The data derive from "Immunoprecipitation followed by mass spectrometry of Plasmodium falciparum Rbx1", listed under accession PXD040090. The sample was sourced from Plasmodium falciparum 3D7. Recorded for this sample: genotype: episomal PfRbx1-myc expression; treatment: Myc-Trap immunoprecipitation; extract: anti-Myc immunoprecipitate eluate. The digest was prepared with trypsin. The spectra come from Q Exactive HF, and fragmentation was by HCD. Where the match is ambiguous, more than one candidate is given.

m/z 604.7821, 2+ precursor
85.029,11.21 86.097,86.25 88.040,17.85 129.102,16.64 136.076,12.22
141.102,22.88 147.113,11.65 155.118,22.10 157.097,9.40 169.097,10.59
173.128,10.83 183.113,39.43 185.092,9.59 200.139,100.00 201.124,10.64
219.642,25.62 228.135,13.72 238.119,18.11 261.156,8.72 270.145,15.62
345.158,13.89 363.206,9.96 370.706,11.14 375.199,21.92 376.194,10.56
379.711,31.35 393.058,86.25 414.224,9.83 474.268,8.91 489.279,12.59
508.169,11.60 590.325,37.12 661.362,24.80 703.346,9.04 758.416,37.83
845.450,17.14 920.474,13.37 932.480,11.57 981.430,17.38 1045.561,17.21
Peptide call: NIDYNDVNNK
Probability: 99%
Modified residues: none; Share of listed intensity explained: 37%
Identified fragments:
L/I immonium	86.097
D immonium	88.040
y1-H2O	129.102
Y immonium	136.076
y1	147.113
a2	200.139
b2	228.135
y2	261.156
y3	375.199
y4	474.268
DYND internal	508.169
y8	981.430